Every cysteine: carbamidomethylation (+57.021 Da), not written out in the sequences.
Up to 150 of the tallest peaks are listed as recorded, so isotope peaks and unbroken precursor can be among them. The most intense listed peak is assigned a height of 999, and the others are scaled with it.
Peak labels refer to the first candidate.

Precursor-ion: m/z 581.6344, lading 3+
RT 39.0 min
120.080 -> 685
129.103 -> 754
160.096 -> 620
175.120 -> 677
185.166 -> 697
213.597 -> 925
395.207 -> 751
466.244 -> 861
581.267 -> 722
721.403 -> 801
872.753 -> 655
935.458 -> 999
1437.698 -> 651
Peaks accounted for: 175.120 = y1 +R; 466.244 = y4 +AGY; 935.458 = y9; 395.207 = b4; 721.403 = b7 +IVN
Match: HGISIVNSPGTVDAGYR - very likely
Mods: none
Calculated monoisotopic mass: 1741.8747 Da
Intensity explained: 42%
Bonds covered: 5 of 16
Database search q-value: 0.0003
Source protein: dUTP diphosphatase (dut, A0ACD4BAU4)
Protein positions: 69-85
Precursor neutral mass: 1741.881 Da

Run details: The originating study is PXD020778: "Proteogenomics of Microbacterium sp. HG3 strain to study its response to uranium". The sample material stems from Microbacterium sp. Protein cleavage by trypsin. Instrument for these spectra: Q Exactive HF.